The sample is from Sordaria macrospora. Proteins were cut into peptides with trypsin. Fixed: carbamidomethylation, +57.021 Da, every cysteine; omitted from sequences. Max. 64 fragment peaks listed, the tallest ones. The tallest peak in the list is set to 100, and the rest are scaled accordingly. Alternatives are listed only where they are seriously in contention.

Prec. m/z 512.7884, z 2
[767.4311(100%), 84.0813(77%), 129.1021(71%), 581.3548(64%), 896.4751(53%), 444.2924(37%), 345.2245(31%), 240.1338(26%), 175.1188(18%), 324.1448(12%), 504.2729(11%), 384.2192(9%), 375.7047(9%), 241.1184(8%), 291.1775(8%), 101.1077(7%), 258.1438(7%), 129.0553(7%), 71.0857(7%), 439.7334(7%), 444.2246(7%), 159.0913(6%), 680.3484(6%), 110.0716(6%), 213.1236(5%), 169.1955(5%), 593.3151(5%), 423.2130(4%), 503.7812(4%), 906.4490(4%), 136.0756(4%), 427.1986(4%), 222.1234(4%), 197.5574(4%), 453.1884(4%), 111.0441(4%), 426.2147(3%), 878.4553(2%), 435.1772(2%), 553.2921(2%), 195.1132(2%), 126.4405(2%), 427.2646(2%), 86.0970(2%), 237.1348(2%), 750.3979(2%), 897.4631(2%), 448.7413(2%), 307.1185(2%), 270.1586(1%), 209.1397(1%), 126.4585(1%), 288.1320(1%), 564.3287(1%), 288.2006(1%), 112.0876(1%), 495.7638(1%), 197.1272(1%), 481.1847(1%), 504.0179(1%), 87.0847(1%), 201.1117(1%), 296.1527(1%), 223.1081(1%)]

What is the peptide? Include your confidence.
KEWHVGIR (prob. 0.99)

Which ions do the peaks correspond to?
84.08 = Imm-K-NH3; 86.10 = Imm-L/I; 101.11 = a1; 110.07 = Imm-H; 112.09 = Imm-R-NH3; 159.09 = Imm-W; 175.12 = y1; 209.14 = internal HV-CO; 237.13 = internal HV; 240.13 = b2-H2O; 241.12 = b2-NH3; 258.14 = b2; 288.20 = y2; 291.18 = y5 2+; 296.15 = internal WH-CO; 324.14 = internal WH; 345.22 = y3; 375.70 = y6-NH3 2+; 384.22 = y6 2+; 423.21 = internal WHV; 426.21 = b3-H2O; 427.20 = b3-NH3; 427.26 = y4-NH3; 435.18 = internal EWH-H2O; 439.73 = y7-H2O 2+; 444.22 = b3; 444.29 = y4; 448.74 = y7 2+; 453.19 = internal EWH; 503.78 = precursor-H2O 2+; 504.27 = precursor-NH3 2+; 564.33 = y5-NH3; 581.35 = y5; 680.35 = b5; 750.40 = y6-NH3; 767.43 = y6; 878.46 = y7-H2O; 896.48 = y7

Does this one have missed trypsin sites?
1, located after K1.

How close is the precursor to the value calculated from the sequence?
Taking 512.7880 as the calculated m/z, the error equals +0.8 ppm.

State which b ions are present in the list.
b2, b3 and b5.

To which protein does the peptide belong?
Glycylpeptide N-tetradecanoyltransferase (SMACR_07452, A0A8S8ZCQ8), residues 255 to 262.